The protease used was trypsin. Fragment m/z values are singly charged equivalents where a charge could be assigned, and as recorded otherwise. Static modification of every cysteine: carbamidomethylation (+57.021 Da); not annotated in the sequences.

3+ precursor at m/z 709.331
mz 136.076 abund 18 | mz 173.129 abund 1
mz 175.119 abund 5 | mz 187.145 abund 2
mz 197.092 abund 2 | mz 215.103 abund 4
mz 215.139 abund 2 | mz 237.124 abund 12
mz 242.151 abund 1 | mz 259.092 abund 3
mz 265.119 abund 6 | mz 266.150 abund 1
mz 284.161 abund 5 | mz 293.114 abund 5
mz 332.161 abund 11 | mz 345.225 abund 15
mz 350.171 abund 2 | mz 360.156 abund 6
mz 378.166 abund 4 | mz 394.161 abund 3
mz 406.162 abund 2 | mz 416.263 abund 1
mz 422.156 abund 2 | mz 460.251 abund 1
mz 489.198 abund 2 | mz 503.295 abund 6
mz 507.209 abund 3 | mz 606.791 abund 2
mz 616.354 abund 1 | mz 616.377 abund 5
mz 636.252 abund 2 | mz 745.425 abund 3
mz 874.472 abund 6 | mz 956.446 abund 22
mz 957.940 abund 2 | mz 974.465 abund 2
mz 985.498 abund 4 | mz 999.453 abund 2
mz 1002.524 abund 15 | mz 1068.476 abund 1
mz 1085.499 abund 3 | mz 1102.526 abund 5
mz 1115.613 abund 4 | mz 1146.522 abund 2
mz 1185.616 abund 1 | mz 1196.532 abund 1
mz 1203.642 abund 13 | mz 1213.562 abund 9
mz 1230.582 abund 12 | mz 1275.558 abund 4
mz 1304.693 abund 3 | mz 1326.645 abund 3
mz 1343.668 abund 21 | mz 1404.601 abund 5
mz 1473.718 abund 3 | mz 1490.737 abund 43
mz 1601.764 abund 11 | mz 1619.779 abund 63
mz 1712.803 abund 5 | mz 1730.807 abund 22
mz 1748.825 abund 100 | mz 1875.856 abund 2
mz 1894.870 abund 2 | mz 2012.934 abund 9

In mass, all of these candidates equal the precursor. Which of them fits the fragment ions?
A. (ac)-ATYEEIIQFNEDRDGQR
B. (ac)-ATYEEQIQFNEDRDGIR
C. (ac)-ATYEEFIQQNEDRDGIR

Candidate C. Matches among the b and y ions: 10 for A, 14 for B and 17 for C.

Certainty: 99%
Identified fragments: 175.119 y1; 345.225 y3; 460.251 y4; 616.354 y5; 974.465 y8; 1102.526 y9; 1230.582 y10; 1343.668 y11; 1490.737 y12; 1619.779 y13; 1748.825 y14; 956.446 y15²⁺; 2012.934 y16; 215.103 b2; 378.166 b3; 507.209 b4; 636.252 b5; 1085.499 y9-NH3; 1213.562 y10-NH3; 606.791 y10-H2O²⁺; 1326.645 y11-NH3; 1473.718 y12-NH3; 1601.764 y13-H2O; 1730.807 y14-H2O; 1894.870 y15-NH3; 197.092 b2-H2O; 360.156 b3-H2O; 489.198 b4-H2O; 350.171 a3; 237.124 internal-TY-CO; 242.151 internal-IQ; 259.092 internal-EE; 265.119 internal-TY; 293.114 internal-YE; 394.161 internal-TYE; 406.162 internal-EEF; 422.156 internal-YEE; 136.076 imm(Y)